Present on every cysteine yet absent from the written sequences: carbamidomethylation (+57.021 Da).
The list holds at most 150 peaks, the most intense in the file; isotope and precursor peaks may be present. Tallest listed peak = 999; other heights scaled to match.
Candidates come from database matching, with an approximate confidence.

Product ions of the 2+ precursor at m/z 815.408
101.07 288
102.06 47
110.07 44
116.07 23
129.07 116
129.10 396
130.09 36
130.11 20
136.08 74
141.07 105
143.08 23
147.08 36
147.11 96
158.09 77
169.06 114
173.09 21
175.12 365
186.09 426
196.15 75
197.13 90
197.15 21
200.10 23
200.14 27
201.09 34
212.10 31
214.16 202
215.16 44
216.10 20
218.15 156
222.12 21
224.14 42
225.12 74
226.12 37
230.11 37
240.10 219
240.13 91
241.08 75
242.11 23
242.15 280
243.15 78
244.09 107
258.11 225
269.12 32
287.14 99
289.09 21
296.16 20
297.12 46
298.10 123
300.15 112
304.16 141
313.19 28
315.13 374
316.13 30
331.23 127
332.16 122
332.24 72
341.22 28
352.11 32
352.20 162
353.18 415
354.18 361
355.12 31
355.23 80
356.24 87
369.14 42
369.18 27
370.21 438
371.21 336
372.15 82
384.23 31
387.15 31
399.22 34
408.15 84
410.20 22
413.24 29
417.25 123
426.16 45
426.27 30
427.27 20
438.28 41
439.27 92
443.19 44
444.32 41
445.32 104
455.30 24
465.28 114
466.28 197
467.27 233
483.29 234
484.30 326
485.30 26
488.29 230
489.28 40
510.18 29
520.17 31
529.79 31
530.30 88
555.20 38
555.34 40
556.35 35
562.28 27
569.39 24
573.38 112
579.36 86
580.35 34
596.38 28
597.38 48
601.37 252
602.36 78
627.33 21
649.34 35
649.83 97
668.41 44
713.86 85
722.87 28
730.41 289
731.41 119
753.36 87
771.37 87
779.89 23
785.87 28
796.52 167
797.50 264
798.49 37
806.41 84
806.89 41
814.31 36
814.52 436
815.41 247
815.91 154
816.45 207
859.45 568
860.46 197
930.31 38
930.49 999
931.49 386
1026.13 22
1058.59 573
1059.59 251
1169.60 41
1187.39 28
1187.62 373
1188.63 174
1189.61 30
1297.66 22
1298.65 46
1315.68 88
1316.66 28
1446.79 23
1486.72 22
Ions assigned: 101.07 immonium Q, 102.06 immonium E, 158.09 a2+, 169.06 b2-NH3+, 173.09 internal AE-CO, 175.12 y1+, 186.09 b2+, 200.14 internal KA, 201.09 internal AE, 216.10 internal NE-CO, 230.11 internal EQ-CO, 240.10 internal EQ-H2O, 244.09 internal NE, 258.11 internal EQ, 287.14 a3+, 297.12 b3-H2O+, 298.10 b3-NH3+, 304.16 y2+, 315.13 b3+, 316.13 b3+ iso1, 369.14 internal EQE-H2O, 372.15 internal NEQ, 387.15 internal EQE, 417.25 y3+, 426.16 b4-NH3+, 443.19 b4+, 488.29 y4+, 489.28 y4+ iso1, 529.79 y9++, 555.20 b5-NH3+, 601.37 y5+, 602.36 y5+ iso1, 649.34 y11-H2O++, 649.83 y11-NH3++, 713.86 y12-H2O++, 722.87 y12++, 730.41 y6+, 731.41 y6+ iso1, 753.36 b7-H2O+, 771.37 b7+, 779.89 y13++, 806.41 precursor-H2O++, 806.89 precursor-NH3++, 815.41 precursor++, 815.91 precursor++ iso1, 859.45 y7+, 860.46 y7+ iso1, 930.49 y8+, 931.49 y8+ iso1, 1058.59 y9+, 1059.59 y9+ iso1, 1187.62 y10+, 1188.63 y10+ iso1, 1297.66 y11-H2O+, 1298.65 y11-NH3+, 1315.68 y11+
First choice: ANEQEKAEELAIER
Chance of being right: 99%
Mods: none; Elemental formula: C67H112N20O27; Monoisotopic mass: 1628.8006 Da; Matched intensity: 51%; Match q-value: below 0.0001; Order taken from the database: none

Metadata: The biological material was derived from Neurospora crassa. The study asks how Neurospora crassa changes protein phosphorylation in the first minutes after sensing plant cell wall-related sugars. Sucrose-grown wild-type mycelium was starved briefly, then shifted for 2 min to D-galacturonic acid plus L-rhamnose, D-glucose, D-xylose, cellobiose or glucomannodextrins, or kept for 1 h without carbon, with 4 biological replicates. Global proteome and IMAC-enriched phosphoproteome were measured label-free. The sample: strain: FGSC 2489; genotype: wild type; medium: Vogel's salts, pre-grown on 2% sucrose; treatment: D-galacturonic acid + L-rhamnose; dose: 1 mM each; time: 2 minute. The protease used was trypsin. MS used: Q Exactive.